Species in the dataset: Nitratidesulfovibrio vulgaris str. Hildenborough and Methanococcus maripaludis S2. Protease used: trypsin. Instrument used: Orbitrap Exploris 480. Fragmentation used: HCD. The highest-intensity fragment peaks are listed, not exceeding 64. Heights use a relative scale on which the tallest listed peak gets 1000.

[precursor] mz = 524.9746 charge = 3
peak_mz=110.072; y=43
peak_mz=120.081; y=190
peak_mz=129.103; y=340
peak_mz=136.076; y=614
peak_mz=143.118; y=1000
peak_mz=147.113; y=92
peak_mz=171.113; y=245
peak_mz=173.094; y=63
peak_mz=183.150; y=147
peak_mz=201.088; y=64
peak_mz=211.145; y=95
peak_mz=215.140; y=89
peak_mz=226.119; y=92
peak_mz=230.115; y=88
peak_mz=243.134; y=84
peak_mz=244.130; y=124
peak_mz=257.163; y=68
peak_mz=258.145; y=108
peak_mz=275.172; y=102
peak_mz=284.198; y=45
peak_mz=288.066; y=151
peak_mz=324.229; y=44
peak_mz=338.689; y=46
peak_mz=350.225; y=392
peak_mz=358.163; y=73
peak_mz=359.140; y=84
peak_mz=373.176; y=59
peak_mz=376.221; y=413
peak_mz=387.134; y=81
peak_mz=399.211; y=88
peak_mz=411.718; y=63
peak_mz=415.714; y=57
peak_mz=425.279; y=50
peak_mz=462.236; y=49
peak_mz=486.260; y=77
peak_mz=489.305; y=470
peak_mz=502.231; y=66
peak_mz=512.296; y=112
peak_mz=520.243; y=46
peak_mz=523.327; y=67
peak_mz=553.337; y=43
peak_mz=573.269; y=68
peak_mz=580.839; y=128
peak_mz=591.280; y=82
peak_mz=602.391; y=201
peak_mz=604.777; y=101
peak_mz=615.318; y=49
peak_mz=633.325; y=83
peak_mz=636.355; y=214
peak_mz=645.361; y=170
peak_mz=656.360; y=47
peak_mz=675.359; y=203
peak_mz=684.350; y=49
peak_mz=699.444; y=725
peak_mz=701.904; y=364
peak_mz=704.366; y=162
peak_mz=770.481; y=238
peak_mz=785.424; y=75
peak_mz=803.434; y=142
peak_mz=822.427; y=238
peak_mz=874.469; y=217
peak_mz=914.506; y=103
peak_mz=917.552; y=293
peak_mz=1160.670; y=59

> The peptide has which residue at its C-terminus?
That is lysine (K).

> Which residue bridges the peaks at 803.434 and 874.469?
That is a gap of 71.035, so it matches alanine (A) (residue mass 71.037).

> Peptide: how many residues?
Residue count: 14.

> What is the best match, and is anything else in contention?
GIIEDKFAPIITQK, 99%

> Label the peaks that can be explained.
120.081 is imm F | 129.103 is y1-H2O | 143.118 is a2 | 147.113 is y1 | 171.113 is b2 | 183.150 is int(PI-CO) | 211.145 is int(PI) | 215.140 is int(IT) | 230.115 is int(TQ) | 243.134 is int(IE) | 244.130 is int(DK) | 257.163 is y2-H2O | 258.145 is y2-NH3 | 275.172 is y2 | 284.198 is b3 | 324.229 is int(PII) | 350.225 is y6++ | 358.163 is int(IED) | 373.176 is int(EDK) | 376.221 is y3 | 425.279 is int(PIIT) | 462.236 is int(DKFA) | 486.260 is b9++ | 489.305 is y4 | 520.243 is int(EDKF) | 523.327 is y9++ | 553.337 is int(PIITQ) | 580.839 is y10++ | 602.391 is y5 | 636.355 is y11-H2O++ | 645.361 is y11++ | 656.360 is b6 | 699.444 is y6 | 701.904 is y12++ | 770.481 is y7 | 785.424 is b7-H2O | 803.434 is b7 | 874.469 is b8 | 917.552 is y8 | 1160.670 is y10

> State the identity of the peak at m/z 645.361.
m/z 645.361: y11++, the last 11 residues (EDKFAPIITQK), charge 2+.

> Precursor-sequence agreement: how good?
The theoretical value, m/z 524.9714, yields a relative error of +6.1 ppm.

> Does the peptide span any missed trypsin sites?
Missed sites: 1, after K6.